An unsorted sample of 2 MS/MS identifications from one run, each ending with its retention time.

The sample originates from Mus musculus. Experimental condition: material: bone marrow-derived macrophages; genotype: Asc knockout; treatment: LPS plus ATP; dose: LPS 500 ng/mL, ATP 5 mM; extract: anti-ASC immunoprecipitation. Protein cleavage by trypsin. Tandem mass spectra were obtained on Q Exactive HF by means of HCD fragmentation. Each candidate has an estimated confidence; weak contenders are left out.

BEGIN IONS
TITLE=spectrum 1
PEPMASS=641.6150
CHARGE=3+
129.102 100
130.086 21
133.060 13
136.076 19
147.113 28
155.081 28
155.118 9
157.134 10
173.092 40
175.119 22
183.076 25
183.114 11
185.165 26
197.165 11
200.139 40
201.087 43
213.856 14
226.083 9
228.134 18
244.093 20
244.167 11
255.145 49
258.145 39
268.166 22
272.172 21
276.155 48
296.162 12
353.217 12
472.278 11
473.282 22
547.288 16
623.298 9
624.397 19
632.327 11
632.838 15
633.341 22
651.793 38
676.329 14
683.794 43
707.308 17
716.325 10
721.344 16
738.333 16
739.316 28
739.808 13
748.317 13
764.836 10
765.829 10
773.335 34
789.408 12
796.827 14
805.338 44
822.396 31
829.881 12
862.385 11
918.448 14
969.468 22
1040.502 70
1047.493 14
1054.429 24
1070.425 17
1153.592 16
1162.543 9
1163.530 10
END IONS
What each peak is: 129.102 y1-H2O; 276.155 y2; 805.338 y13²⁺; 683.794 y11²⁺; 201.087 b2; 173.092 a2; 258.145 y2-H2O; 651.793 y11-CH4SO²⁺; 773.335 y13-CH4SO²⁺; 147.113 y1; 739.316 y12-H2O²⁺; 183.076 b2-H2O; 130.086 y1-NH3; 1070.425 b10-CH4SO; 547.288 y4; 1047.493 y8; 676.329 y5; 918.448 y7; 796.827 y13-NH3²⁺; 739.808 y12-NH3²⁺; 748.317 y12²⁺; 789.408 y6; 296.162 b3-H2O
Interpretation: EAINQ(+0.98)GM(+15.99)DEELERDEK, 90%; EAIN(+0.98)QGM(+15.99)DEELERDEK, 10%
Retention time: 11.8 min

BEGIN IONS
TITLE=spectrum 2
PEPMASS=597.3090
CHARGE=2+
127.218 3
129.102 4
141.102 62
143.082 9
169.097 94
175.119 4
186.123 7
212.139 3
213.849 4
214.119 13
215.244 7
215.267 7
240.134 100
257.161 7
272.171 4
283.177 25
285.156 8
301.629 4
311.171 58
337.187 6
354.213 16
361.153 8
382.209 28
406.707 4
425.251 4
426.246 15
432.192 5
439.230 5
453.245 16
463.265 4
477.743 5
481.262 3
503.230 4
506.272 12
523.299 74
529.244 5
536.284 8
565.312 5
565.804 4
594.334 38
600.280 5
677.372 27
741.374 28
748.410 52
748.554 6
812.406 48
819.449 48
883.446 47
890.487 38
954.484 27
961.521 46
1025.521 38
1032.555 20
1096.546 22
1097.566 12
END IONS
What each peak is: 240.134 b3; 169.097 b2; 523.299 y5; 141.102 a2; 311.171 b4; 748.410 y8-CH4SO; 819.449 y9-CH4SO; 812.406 y8; 883.446 y9; 961.521 y11-CH4SO; 594.334 y6; 890.487 y10-CH4SO; 1025.521 y11; 741.374 y7; 382.209 b5; 954.484 y10; 677.372 y7-CH4SO; 283.177 a4; 1096.546 y12; 1032.555 y12-CH4SO; 354.213 a5; 453.245 b6; 426.246 y4; 214.119 internal AAA; 506.272 y5-NH3; 143.082 internal AA; 285.156 internal AAAA; 361.153 internal AAAM(+15.99); 536.284 b7-CH4SO; 600.280 b7; 565.312 p-CH4SO²⁺; 477.743 y10²⁺; 272.171 y2; 175.119 y1; 425.251 a6; 406.707 y8²⁺; 212.139 a3
Interpretation: PAAAAAM(+15.99)APPGPR, 99%
Retention time: 10.8 min